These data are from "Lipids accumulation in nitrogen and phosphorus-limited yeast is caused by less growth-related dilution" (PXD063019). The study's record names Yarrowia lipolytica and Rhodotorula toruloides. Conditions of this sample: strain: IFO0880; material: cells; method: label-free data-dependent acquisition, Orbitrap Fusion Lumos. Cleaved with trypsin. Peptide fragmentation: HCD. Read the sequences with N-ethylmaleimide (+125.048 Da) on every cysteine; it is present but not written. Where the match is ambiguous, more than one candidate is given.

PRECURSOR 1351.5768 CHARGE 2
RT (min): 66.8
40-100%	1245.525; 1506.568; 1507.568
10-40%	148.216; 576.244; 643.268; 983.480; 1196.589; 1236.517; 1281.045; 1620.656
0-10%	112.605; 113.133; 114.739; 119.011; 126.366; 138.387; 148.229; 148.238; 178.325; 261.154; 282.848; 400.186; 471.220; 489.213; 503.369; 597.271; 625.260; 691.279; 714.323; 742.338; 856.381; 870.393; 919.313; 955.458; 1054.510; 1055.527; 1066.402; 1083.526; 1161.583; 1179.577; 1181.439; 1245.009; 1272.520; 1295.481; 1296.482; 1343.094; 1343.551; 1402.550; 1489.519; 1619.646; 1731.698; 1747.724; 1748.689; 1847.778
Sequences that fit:
#1 AAAPGSTQGDVQLPNNDFCDSCGGK (prob. 0.99)
Elemental formula: C111H168N32O43S2; Measured neutral mass: 2701.139 Da
Ion assignments:
y3	261.154
int QGDV	400.186
int PGSTQ	471.220
y4	489.213
y5	576.244
y6	691.279
b10	856.381
y7	919.313
b11	955.458
y8	1066.402
b12	1083.526
b13-NH3	1179.577
y9	1181.439
b13	1196.589
y22-NH3++	1236.517
y22++	1245.009
y10	1295.481
y10 M+1	1296.482
y12-NH3	1489.519
y12	1506.568
y12 M+1	1507.568
y13	1619.646
y13 M+1	1620.656
y14	1747.724